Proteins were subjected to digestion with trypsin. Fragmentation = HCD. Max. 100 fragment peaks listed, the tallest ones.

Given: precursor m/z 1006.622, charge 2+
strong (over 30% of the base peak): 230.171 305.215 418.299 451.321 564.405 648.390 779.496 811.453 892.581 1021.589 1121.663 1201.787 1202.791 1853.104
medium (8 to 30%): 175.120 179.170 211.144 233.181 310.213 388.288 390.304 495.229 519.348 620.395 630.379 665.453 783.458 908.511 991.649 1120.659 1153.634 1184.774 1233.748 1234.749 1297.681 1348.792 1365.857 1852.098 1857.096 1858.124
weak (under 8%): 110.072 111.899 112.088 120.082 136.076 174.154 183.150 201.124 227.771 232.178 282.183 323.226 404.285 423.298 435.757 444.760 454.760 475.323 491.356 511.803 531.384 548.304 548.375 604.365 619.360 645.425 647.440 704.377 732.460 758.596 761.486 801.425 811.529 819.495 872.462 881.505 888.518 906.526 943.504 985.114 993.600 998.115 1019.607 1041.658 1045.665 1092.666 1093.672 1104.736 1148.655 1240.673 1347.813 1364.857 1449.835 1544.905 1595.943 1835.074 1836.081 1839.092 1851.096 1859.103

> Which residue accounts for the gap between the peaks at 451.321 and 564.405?
gap=113.084; residue=leucine or isoleucine (L/I); residue mass=113.084

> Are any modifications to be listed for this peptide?
Yes, record a TMTpro tag on the N-terminus and a TMTpro tag on K12.

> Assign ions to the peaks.
451.321 (y1), 811.453 (b4), 648.390 (b3), 418.299 (b1), 305.215 (intact tag), 779.496 (y4), 1202.791 (y8 isotope), 1201.787 (y8), 1021.589 (b6), 564.405 (y2), 892.581 (y5), 390.304 (a1), 783.458 (a4), 519.348 (b2), 665.453 (y3), 1120.659 (b7), 211.144 (int. PL), 310.213 (int. PLV), 991.649 (y6), 1233.748 (b8), 620.395 (a3), 630.379 (b3-H2O), 908.511 (b5), 1093.672 (a7 isotope), 998.115 (prec-NH3++), 993.600 (a6), 183.150 (int. PL-CO), 1092.666 (a7), 136.076 (imm. Y), 1364.857 (y9), 647.440 (y3-H2O), 761.486 (y4-H2O), 423.298 (int. PLVI), 1347.813 (y9-NH3), 491.356 (a2), 1104.736 (y7), 1544.905 (b11-NH3)

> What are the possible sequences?
(tmtpro)-LTEYPLVINTLK(tmtpro) (0.99)

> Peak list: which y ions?
y1, y2, y3, y4, y5, y6, y7, y8 and y9.

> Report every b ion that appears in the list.
b1, b2, b3, b4, b5, b6, b7 and b8.